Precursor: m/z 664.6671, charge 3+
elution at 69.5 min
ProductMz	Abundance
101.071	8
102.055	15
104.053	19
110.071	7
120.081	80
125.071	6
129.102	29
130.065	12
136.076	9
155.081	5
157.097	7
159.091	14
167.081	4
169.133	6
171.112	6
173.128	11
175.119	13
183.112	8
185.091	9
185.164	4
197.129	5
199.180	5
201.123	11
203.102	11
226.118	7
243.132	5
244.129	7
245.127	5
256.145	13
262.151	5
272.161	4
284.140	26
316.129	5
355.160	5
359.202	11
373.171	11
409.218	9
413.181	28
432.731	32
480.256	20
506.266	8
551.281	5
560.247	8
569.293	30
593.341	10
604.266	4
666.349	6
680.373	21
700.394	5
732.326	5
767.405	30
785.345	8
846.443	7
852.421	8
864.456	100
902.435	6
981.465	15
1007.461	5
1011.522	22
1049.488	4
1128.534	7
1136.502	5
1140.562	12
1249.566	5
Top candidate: DKEPVPWEFPSSLAFSR
Conf.: confident, 99%
Lower-ranked matches: none
Calculated monoisotopic mass: 1990.9789 Da | Share of listed intensity explained: 78% | From protein: Dynein axonemal heavy chain 17 (DNAH17, Q9UFH2) | Protein positions: 400-416 | Species: Homo sapiens | Precursor neutral mass: 1990.979 Da | Residues whose order the peaks leave open: D1-K2, P4-V5
Peak annotations: E immonium 102.055 | F immonium 120.081 | internal PS-CO 157.097 | W immonium 159.091 | internal PS-H2O 167.081 | internal PV-CO 169.133 | internal SL-CO 173.128 | y1+ 175.119 | internal SL-H2O 183.112 | internal PS 185.091 | internal PV 197.129 | internal SL 201.123 | b2-H2O+ 226.118 | b2+ 244.129 | y2-NH3+ 245.127 | internal PW-CO 256.145 | y2+ 262.151 | internal SLA 272.161 | internal PW 284.140 | internal WE 316.129 | b3-H2O+ 355.160 | b3+ 373.171 | y3+ 409.218 | internal PWE 413.181 | y8++ 432.731 | y4+ 480.256 | y9++ 506.266 | b5-H2O+ 551.281 | internal PWEF 560.247 | b5+ 569.293 | y5+ 593.341 | b6+ 666.349 | y6+ 680.373 | y7+ 767.405 | y8-H2O+ 846.443 | b7+ 852.421 | y8+ 864.456 | b8+ 981.465 | y9+ 1011.522 | b9+ 1128.534 | y10+ 1140.562

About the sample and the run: Species sampled: Homo sapiens. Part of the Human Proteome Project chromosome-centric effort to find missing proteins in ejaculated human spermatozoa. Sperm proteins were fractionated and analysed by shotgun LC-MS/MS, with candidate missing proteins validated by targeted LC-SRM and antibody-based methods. Conditions of this sample: material: ejaculated spermatozoa. Proteins were digested with trypsin. Fragmentation type: HCD.